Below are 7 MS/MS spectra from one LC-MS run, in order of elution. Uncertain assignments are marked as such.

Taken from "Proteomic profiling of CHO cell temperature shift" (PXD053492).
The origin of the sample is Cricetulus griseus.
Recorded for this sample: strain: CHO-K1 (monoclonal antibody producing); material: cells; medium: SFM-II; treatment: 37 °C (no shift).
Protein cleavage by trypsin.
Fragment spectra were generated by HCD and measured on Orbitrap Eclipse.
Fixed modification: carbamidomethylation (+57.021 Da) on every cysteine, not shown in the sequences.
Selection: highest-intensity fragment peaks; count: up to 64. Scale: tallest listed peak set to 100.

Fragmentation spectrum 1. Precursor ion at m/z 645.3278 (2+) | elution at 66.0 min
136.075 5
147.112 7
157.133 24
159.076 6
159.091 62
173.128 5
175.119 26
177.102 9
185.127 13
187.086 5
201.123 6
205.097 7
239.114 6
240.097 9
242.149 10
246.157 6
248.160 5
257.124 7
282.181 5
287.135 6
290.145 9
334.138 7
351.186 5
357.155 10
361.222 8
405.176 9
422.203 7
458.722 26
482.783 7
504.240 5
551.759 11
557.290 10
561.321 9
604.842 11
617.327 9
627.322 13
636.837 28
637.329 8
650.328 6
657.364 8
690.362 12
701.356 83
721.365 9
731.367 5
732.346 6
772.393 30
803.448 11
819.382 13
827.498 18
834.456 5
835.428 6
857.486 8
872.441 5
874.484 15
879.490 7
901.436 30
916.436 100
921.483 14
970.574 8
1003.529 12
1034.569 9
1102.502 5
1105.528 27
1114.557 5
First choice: SAQEALEAIETK [0.90]
Modifications: none | Intensity explained: 11% | Order taken from the database: S1-A2, A8-E10
Identified fragments:
136.075 5 ?
147.112 7 y1
157.133 24 ?
159.076 6 b2
159.091 62 ?
173.128 5 ?
175.119 26 ?
177.102 9 ?
185.127 13 ?
187.086 5 ?
201.123 6 ?
205.097 7 ?
239.114 6 ?
240.097 9 ?
242.149 10 ?
246.157 6 ?
248.160 5 y2
257.124 7 ?
282.181 5 ?
287.135 6 b3
290.145 9 ?
334.138 7 ?
351.186 5 ?
357.155 10 ?
361.222 8 ?
405.176 9 ?
422.203 7 ?
458.722 26 ?
482.783 7 ?
504.240 5 ?
551.759 11 ?
557.290 10 y10-H2O^2
561.321 9 y5
604.842 11 ?
617.327 9 ?
627.322 13 ?
636.837 28 ?
637.329 8 ?
650.328 6 ?
657.364 8 ?
690.362 12 y6
701.356 83 ?
721.365 9 ?
731.367 5 ?
732.346 6 ?
772.393 30 ?
803.448 11 y7
819.382 13 ?
827.498 18 ?
834.456 5 ?
835.428 6 ?
857.486 8 ?
872.441 5 ?
874.484 15 y8
879.490 7 ?
901.436 30 ?
916.436 100 ?
921.483 14 ?
970.574 8 ?
1003.529 12 y9
1034.569 9 ?
1102.502 5 ?
1105.528 27 ?
1114.557 5 y10-NH3

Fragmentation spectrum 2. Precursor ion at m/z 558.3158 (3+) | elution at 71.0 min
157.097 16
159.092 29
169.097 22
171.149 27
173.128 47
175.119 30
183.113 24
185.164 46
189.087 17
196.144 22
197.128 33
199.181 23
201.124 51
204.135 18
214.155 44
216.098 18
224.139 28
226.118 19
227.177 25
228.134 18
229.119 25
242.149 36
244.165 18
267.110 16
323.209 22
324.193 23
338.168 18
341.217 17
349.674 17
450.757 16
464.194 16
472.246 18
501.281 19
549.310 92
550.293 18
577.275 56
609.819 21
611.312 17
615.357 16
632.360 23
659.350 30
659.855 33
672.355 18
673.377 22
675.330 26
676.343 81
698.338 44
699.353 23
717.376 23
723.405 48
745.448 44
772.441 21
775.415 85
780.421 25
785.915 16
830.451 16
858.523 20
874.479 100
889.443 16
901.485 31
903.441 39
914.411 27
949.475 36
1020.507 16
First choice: LNKVEACLLDKLEK [0.90]
Modifications: only the fixed ones | Intensity explained: 14% | Order taken from the database: E5-C7, D10-K14
Identified fragments:
157.097 16 ?
159.092 29 ?
169.097 22 ?
171.149 27 ?
173.128 47 ?
175.119 30 ?
183.113 24 ?
185.164 46 ?
189.087 17 ?
196.144 22 ?
197.128 33 ?
199.181 23 ?
201.124 51 ?
204.135 18 ?
214.155 44 ?
216.098 18 ?
224.139 28 ?
226.118 19 ?
227.177 25 ?
228.134 18 b2
229.119 25 ?
242.149 36 ?
244.165 18 ?
267.110 16 ?
323.209 22 ?
324.193 23 ?
338.168 18 ?
341.217 17 ?
349.674 17 ?
450.757 16 ?
464.194 16 ?
472.246 18 ?
501.281 19 ?
549.310 92 ?
550.293 18 ?
577.275 56 ?
609.819 21 y10^2
611.312 17 ?
615.357 16 ?
632.360 23 y5
659.350 30 y11^2
659.855 33 y11^2 13C
672.355 18 ?
673.377 22 ?
675.330 26 ?
676.343 81 ?
698.338 44 ?
699.353 23 ?
717.376 23 ?
723.405 48 y12^2
745.448 44 y6
772.441 21 ?
775.415 85 ?
780.421 25 y13^2
785.915 16 ?
830.451 16 ?
858.523 20 y7
874.479 100 ?
889.443 16 ?
901.485 31 ?
903.441 39 ?
914.411 27 ?
949.475 36 ?
1020.507 16 ?

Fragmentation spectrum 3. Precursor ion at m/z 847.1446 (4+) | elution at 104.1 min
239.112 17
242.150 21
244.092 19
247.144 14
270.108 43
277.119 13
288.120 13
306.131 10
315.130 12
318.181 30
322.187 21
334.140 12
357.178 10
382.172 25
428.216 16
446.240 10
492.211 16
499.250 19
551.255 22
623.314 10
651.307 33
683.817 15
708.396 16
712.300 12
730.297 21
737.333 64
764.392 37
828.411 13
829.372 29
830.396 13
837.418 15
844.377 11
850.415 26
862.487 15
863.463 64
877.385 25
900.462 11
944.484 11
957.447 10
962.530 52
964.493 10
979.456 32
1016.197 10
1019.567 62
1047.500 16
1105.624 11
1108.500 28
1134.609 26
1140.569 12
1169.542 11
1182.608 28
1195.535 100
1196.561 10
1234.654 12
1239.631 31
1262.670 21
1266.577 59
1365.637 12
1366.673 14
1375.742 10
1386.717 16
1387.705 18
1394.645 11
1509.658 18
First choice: LQEESDLELAKETFGVNNTGYGIDAMNPSSR [0.60]; or none of these [0.40]
Identified fragments:
239.112 17 ?
242.150 21 b2
244.092 19 ?
247.144 14 ?
270.108 43 ?
277.119 13 ?
288.120 13 ?
306.131 10 ?
315.130 12 ?
318.181 30 ?
322.187 21 ?
334.140 12 ?
357.178 10 ?
382.172 25 ?
428.216 16 ?
446.240 10 y4
492.211 16 ?
499.250 19 ?
551.255 22 ?
623.314 10 ?
651.307 33 ?
683.817 15 ?
708.396 16 ?
712.300 12 ?
730.297 21 ?
737.333 64 ?
764.392 37 ?
828.411 13 ?
829.372 29 ?
830.396 13 ?
837.418 15 ?
844.377 11 ?
850.415 26 ?
862.487 15 ?
863.463 64 ?
877.385 25 y8
900.462 11 ?
944.484 11 ?
957.447 10 ?
962.530 52 ?
964.493 10 ?
979.456 32 ?
1016.197 10 ?
1019.567 62 ?
1047.500 16 y10
1105.624 11 ?
1108.500 28 ?
1134.609 26 ?
1140.569 12 ?
1169.542 11 ?
1182.608 28 ?
1195.535 100 ?
1196.561 10 ?
1234.654 12 ?
1239.631 31 b11-NH3
1262.670 21 ?
1266.577 59 ?
1365.637 12 ?
1366.673 14 ?
1375.742 10 ?
1386.717 16 ?
1387.705 18 ?
1394.645 11 ?
1509.658 18 ?

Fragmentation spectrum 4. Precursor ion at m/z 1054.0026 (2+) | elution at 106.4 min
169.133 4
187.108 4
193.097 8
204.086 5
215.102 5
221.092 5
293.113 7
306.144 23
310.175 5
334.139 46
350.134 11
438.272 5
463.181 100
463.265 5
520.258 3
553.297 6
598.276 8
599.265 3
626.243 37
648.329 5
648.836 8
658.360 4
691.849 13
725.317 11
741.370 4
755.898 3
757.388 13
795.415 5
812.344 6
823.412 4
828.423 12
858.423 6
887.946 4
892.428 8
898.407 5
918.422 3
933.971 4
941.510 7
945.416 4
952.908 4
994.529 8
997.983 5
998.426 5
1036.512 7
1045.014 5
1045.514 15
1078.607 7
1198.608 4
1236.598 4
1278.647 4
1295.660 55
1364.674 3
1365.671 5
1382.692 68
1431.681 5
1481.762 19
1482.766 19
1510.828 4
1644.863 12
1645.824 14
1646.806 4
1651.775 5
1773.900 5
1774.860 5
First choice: [+42.0106]-AGYEYVSPEQLAGFDKYK [0.99]
Modifications: acetylation on the N-terminus | Intensity explained: 71% | Order taken from the database: A1-Y3, E9-Q10, G13-F14, Y17-K18
Identified fragments:
169.133 4 ?
187.108 4 internal VS
193.097 8 internal GY-CO
204.086 5 ?
215.102 5 ?
221.092 5 internal GY
293.113 7 internal YE
306.144 23 a3
310.175 5 y2
334.139 46 b3
350.134 11 internal GYE
438.272 5 y3
463.181 100 b4
463.265 5 ?
520.258 3 ?
553.297 6 y4
598.276 8 ?
599.265 3 ?
626.243 37 b5
648.329 5 y11^2
648.836 8 y11^2 13C
658.360 4 ?
691.849 13 y12^2
725.317 11 b6
741.370 4 ?
755.898 3 ?
757.388 13 y6
795.415 5 ?
812.344 6 b7
823.412 4 ?
828.423 12 y7
858.423 6 ?
887.946 4 ?
892.428 8 ?
898.407 5 ?
918.422 3 ?
933.971 4 ?
941.510 7 y8
945.416 4 ?
952.908 4 ?
994.529 8 ?
997.983 5 ?
998.426 5 ?
1036.512 7 ?
1045.014 5 ?
1045.514 15 ?
1078.607 7 ?
1198.608 4 y10
1236.598 4 ?
1278.647 4 ?
1295.660 55 y11
1364.674 3 y12-H2O
1365.671 5 y12-NH3
1382.692 68 y12
1431.681 5 ?
1481.762 19 y13
1482.766 19 y13 13C
1510.828 4 ?
1644.863 12 ?
1645.824 14 ?
1646.806 4 ?
1651.775 5 ?
1773.900 5 ?
1774.860 5 ?

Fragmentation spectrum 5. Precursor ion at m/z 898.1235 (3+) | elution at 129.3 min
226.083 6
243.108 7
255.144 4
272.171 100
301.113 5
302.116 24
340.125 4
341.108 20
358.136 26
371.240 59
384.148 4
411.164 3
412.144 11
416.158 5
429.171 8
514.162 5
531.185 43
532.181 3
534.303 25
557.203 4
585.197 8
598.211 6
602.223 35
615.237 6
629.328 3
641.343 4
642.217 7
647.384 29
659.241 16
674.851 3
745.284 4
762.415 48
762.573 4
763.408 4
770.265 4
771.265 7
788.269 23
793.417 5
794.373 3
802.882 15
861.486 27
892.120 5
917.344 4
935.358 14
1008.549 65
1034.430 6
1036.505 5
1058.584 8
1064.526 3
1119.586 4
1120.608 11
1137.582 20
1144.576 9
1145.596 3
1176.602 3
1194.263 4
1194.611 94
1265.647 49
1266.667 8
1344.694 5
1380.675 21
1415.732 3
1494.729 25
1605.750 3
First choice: QSVHLVENEIQASIDQIFSHLER [0.90]
Modifications: none | Intensity explained: 5% | Order taken from the database: Q1-L5, V6-E7, N8-E9, I10-Q11, D15-F18, S19-R23
Identified fragments:
226.083 6 ?
243.108 7 ?
255.144 4 ?
272.171 100 ?
301.113 5 ?
302.116 24 ?
340.125 4 ?
341.108 20 ?
358.136 26 ?
371.240 59 ?
384.148 4 ?
411.164 3 ?
412.144 11 ?
416.158 5 ?
429.171 8 ?
514.162 5 ?
531.185 43 ?
532.181 3 ?
534.303 25 ?
557.203 4 ?
585.197 8 ?
598.211 6 ?
602.223 35 ?
615.237 6 ?
629.328 3 y10^2
641.343 4 y5
642.217 7 ?
647.384 29 ?
659.241 16 ?
674.851 3 b12^2
745.284 4 ?
762.415 48 ?
762.573 4 ?
763.408 4 ?
770.265 4 ?
771.265 7 ?
788.269 23 ?
793.417 5 b7
794.373 3 ?
802.882 15 ?
861.486 27 ?
892.120 5 parent-H2O^3
917.344 4 ?
935.358 14 ?
1008.549 65 ?
1034.430 6 ?
1036.505 5 b9
1058.584 8 ?
1064.526 3 y18^2
1119.586 4 ?
1120.608 11 ?
1137.582 20 ?
1144.576 9 y9
1145.596 3 ?
1176.602 3 ?
1194.263 4 ?
1194.611 94 ?
1265.647 49 ?
1266.667 8 ?
1344.694 5 y11
1380.675 21 ?
1415.732 3 y12
1494.729 25 ?
1605.750 3 ?

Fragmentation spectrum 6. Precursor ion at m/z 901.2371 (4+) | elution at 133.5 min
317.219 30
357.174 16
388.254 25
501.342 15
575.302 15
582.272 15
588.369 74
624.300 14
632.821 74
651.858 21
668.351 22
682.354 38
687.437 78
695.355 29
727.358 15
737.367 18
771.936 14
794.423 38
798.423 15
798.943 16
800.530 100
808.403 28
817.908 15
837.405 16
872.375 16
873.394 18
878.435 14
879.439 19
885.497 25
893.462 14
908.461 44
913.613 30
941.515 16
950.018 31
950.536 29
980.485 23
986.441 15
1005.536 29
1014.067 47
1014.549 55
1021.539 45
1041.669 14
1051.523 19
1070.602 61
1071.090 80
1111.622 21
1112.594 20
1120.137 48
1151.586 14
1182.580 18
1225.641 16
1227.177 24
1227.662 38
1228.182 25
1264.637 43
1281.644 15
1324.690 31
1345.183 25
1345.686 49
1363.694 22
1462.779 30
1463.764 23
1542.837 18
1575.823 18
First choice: VMDVHLVNIQDVVLQENLEKEDQILVSLAGLK [0.99]
Modifications: none | Intensity explained: 62% | Order taken from the database: V1-H5, N17-L18, E19-D22, G30-K32
Identified fragments:
317.219 30 y3
357.174 16 ?
388.254 25 y4
501.342 15 y5
575.302 15 b10^2
582.272 15 b5
588.369 74 y6
624.300 14 b11-NH3^2
632.821 74 b11^2
651.858 21 ?
668.351 22 ?
682.354 38 b12^2
687.437 78 y7
695.355 29 b6
727.358 15 ?
737.367 18 ?
771.936 14 y14^2
794.423 38 b7
798.423 15 ?
798.943 16 ?
800.530 100 y8
808.403 28 ?
817.908 15 ?
837.405 16 ?
872.375 16 ?
873.394 18 ?
878.435 14 ?
879.439 19 ?
885.497 25 y16^2
893.462 14 ?
908.461 44 b8
913.613 30 y9
941.515 16 y17-NH3^2
950.018 31 y17^2
950.536 29 ?
980.485 23 ?
986.441 15 ?
1005.536 29 b26^3
1014.067 47 y18^2
1014.549 55 ?
1021.539 45 b9
1041.669 14 y10
1051.523 19 ?
1070.602 61 y19^2
1071.090 80 ?
1111.622 21 y20-NH3^2
1112.594 20 ?
1120.137 48 y20^2
1151.586 14 ?
1182.580 18 ?
1225.641 16 ?
1227.177 24 y22^2
1227.662 38 ?
1228.182 25 ?
1264.637 43 b11
1281.644 15 ?
1324.690 31 ?
1345.183 25 b23^2
1345.686 49 b12-H2O
1363.694 22 b12
1462.779 30 b13
1463.764 23 ?
1542.837 18 ?
1575.823 18 ?

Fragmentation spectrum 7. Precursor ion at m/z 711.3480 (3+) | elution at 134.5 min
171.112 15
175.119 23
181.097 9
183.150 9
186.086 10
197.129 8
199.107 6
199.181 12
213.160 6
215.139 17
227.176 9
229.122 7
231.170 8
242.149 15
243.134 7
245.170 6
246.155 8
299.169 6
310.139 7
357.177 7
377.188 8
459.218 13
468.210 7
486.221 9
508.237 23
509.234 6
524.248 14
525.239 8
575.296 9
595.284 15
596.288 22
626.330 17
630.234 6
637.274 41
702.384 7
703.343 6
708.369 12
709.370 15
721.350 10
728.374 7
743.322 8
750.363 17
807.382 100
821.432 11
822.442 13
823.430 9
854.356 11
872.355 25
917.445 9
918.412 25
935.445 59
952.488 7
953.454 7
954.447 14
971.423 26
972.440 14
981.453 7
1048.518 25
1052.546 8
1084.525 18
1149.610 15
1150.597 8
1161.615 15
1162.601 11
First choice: ELDQEQEVLLQGLEMMAR [0.99]
Modifications: none | Intensity explained: 63% | Order taken from the database: E1-L2, D3-Q4, E5-Q6
Identified fragments:
171.112 15 internal GL
175.119 23 y1
181.097 9 ?
183.150 9 ?
186.086 10 internal QG
197.129 8 ?
199.107 6 ?
199.181 12 internal LL-CO
213.160 6 internal VL
215.139 17 a2
227.176 9 internal LL
229.122 7 ?
231.170 8 ?
242.149 15 internal LQ
243.134 7 b2
245.170 6 ?
246.155 8 y2
299.169 6 internal LQG
310.139 7 y5-H2O^2
357.177 7 internal LDQ
377.188 8 ?
459.218 13 y8-H2O^2
468.210 7 b4-H2O
486.221 9 b4
508.237 23 y4
509.234 6 ?
524.248 14 ?
525.239 8 ?
575.296 9 ?
595.284 15 ?
596.288 22 ?
626.330 17 ?
630.234 6 ?
637.274 41 y5
702.384 7 ?
703.343 6 ?
708.369 12 ?
709.370 15 ?
721.350 10 ?
728.374 7 ?
743.322 8 b6
750.363 17 y6
807.382 100 y7
821.432 11 ?
822.442 13 ?
823.430 9 ?
854.356 11 b7-H2O
872.355 25 b7
917.445 9 y8-H2O
918.412 25 y8-NH3
935.445 59 y8
952.488 7 ?
953.454 7 ?
954.447 14 ?
971.423 26 b8
972.440 14 ?
981.453 7 ?
1048.518 25 y9
1052.546 8 ?
1084.525 18 b9
1149.610 15 ?
1150.597 8 ?
1161.615 15 y10
1162.601 11 ?